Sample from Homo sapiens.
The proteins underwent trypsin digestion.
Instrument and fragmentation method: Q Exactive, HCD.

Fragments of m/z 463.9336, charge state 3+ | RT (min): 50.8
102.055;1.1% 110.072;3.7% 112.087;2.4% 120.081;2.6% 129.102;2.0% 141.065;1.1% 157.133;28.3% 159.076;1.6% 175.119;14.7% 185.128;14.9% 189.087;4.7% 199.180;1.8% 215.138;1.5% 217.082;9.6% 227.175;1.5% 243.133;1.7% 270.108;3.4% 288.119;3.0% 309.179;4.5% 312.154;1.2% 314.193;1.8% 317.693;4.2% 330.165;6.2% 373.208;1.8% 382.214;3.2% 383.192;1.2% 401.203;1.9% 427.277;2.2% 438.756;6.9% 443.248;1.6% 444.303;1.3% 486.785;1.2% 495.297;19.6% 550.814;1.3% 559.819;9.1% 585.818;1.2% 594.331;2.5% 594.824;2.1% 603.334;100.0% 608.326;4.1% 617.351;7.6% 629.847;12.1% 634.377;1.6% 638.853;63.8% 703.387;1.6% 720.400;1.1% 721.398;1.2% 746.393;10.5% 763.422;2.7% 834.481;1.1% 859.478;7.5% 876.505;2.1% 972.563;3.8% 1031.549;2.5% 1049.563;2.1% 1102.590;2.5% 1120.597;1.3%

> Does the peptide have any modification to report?
Yes. Mods: oxidation to kynurenine on W8.

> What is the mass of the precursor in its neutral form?
By the relation M = (m/z − 1.00728) × 3, M is 1388.779 Da.

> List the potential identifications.
* LASELLEW[Trp->Kynurenin]IRR (90%)

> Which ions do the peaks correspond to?
603.334 y9++, 638.853 y10++, 157.133 a2+, 495.297 y7++, 185.128 b2+, 175.119 y1+, 629.847 y10-H2O++, 746.393 y5-NH3+, 217.082 int(SE), 559.819 y8++, 617.351 y4-NH3+, 859.478 y6-NH3+, 438.756 y6++, 330.165 int(SEL), 189.087 int(SE-CO), 309.179 y4-NH3++, 317.693 y4++, 972.563 y7-NH3+, 270.108 int(ASE-H2O), 382.214 y5++, 288.119 int(ASE), 763.422 y5+, 594.331 y9-H2O++, 112.087 R-NH3 immonium, 427.277 y3-NH3+, 876.505 y6+, 594.824 y9-NH3++, 401.203 b4+, 199.180 int(LL-CO), 314.193 y2-NH3+, 373.208 y5-H2O++, 243.133 int(EL), 159.076 int(AS), 443.248 int(SELL), 634.377 y4+, 227.175 int(LL), 215.138 int(EL-CO), 550.814 y8-H2O++, 444.303 y3+, 312.154 int(SEL-H2O), 486.785 y7-NH3++, 383.192 b4-H2O+, 141.065 int(AS-H2O), 102.055 E immonium

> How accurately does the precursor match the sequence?
Calculated m/z 463.9331 implies an error of +1.0 ppm.

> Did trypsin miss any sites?
1, on the C-terminal side of R10.